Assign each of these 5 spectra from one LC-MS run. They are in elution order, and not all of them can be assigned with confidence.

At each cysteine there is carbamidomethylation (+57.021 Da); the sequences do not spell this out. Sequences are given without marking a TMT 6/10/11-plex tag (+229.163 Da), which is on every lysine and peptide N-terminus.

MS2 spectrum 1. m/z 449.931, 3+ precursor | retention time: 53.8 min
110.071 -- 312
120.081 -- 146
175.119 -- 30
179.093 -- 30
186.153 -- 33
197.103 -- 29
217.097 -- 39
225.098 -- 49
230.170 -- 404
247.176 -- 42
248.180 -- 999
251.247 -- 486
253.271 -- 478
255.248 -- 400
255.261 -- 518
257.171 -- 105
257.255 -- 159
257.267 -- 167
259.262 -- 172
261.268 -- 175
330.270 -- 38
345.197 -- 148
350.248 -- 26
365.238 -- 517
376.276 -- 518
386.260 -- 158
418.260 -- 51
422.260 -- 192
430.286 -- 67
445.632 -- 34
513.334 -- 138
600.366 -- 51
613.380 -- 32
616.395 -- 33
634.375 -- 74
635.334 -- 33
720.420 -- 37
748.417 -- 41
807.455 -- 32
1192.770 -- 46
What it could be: unassigned

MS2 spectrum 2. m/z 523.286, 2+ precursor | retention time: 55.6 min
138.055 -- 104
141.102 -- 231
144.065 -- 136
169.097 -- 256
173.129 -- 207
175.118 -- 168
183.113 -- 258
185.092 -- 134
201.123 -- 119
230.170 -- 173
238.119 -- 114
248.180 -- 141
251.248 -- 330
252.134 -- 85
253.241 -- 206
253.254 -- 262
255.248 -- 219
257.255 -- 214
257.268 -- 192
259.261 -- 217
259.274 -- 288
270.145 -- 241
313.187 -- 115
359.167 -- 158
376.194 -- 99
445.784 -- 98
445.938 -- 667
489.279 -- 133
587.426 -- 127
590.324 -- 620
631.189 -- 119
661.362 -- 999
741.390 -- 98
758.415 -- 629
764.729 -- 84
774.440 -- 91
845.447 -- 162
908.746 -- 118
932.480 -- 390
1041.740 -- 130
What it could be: unidentified

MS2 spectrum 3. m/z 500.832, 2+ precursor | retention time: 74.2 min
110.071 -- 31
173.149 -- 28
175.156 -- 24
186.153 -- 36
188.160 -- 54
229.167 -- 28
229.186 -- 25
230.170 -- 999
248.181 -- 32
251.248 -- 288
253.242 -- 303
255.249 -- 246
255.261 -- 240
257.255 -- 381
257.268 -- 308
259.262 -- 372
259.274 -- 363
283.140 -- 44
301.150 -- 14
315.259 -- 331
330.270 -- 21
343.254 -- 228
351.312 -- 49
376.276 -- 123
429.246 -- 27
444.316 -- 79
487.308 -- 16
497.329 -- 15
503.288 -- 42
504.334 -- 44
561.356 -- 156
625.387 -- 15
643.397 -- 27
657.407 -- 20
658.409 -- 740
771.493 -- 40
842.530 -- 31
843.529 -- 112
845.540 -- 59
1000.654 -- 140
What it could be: none found

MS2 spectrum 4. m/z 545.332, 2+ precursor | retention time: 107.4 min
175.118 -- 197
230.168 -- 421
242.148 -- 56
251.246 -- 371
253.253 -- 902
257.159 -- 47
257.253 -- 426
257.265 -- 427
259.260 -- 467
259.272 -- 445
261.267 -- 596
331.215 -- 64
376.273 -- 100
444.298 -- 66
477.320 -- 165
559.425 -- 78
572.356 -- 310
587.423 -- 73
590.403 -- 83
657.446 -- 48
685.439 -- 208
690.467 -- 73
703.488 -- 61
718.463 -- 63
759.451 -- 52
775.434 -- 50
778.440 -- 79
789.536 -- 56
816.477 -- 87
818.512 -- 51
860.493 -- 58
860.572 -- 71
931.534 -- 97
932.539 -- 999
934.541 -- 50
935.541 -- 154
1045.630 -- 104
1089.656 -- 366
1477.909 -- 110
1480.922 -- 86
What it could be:
1) TLQLMVR: strong, 85%
Interpreted peaks:
175.118 -- 197 y1
230.168 -- 421 whole tag
242.148 -- 56 none
251.246 -- 371 none
253.253 -- 902 none
257.159 -- 47 y2-NH3
257.253 -- 426 none
257.265 -- 427 none
259.260 -- 467 none
259.272 -- 445 none
261.267 -- 596 none
331.215 -- 64 b1
376.273 -- 100 none
444.298 -- 66 b2
477.320 -- 165 none
559.425 -- 78 none
572.356 -- 310 b3
587.423 -- 73 none
590.403 -- 83 none
657.446 -- 48 a4
685.439 -- 208 b4
690.467 -- 73 none
703.488 -- 61 none
718.463 -- 63 none
759.451 -- 52 y6
775.434 -- 50 none
778.440 -- 79 none
789.536 -- 56 none
816.477 -- 87 b5
818.512 -- 51 none
860.493 -- 58 none
860.572 -- 71 none
931.534 -- 97 none
932.539 -- 999 none
934.541 -- 50 none
935.541 -- 154 none
1045.630 -- 104 none
1089.656 -- 366 precursor
1477.909 -- 110 none
1480.922 -- 86 none

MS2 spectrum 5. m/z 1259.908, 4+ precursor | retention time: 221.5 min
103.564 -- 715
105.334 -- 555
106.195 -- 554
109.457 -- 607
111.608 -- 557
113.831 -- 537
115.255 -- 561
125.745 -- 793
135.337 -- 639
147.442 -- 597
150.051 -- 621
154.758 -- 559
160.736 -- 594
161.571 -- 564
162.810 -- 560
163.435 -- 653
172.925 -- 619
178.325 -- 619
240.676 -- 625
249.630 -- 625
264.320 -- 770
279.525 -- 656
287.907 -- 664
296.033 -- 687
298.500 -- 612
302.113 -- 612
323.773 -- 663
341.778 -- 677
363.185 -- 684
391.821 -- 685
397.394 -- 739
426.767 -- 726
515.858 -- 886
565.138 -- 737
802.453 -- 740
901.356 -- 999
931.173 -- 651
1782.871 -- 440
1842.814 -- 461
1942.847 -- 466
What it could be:
1) SQEFLALYNMTIDSKQELSEITMNTSNHLKEFETK: weak, 55%
2) HGRINMIQTLEQYIFLHEALLEALTNLETSYLREDFSEIR at M+1: very weak, 10%
The evidence is split between these peptides.
Interpreted peaks, taking the likeliest candidate:
103.564 -- 715 none
105.334 -- 555 none
106.195 -- 554 none
109.457 -- 607 none
111.608 -- 557 none
113.831 -- 537 none
115.255 -- 561 none
125.745 -- 793 none
135.337 -- 639 none
147.442 -- 597 none
150.051 -- 621 none
154.758 -- 559 none
160.736 -- 594 none
161.571 -- 564 none
162.810 -- 560 none
163.435 -- 653 none
172.925 -- 619 none
178.325 -- 619 none
240.676 -- 625 none
249.630 -- 625 none
264.320 -- 770 none
279.525 -- 656 none
287.907 -- 664 none
296.033 -- 687 none
298.500 -- 612 none
302.113 -- 612 none
323.773 -- 663 none
341.778 -- 677 none
363.185 -- 684 none
391.821 -- 685 none
397.394 -- 739 none
426.767 -- 726 none
515.858 -- 886 none
565.138 -- 737 none
802.453 -- 740 y9(2+)
901.356 -- 999 none
931.173 -- 651 none
1782.871 -- 440 none
1842.814 -- 461 none
1942.847 -- 466 none

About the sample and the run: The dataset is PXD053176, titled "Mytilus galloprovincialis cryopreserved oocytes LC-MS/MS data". The analysed material came from Mytilus galloprovincialis. The study tests how two cryoprotectants, dimethyl sulfoxide and ethylene glycol, affect Mediterranean mussel oocytes, either alone with flash freezing or followed by monitored slow freezing, against seawater controls. Oocytes from four females were split into five treatments. The 20 samples were TMT-labelled and pooled, so each run holds a mix of conditions. Experimental condition: material: oocytes; multiplexed conditions: seawater control, DMSO 1.5 M, ethylene glycol 1.5 M, each cryoprotectant with flash freezing or monitored slow freezing; fraction: 7. The peptides result from digestion with trypsin. Mass spectrometer: LTQ Orbitrap Elite.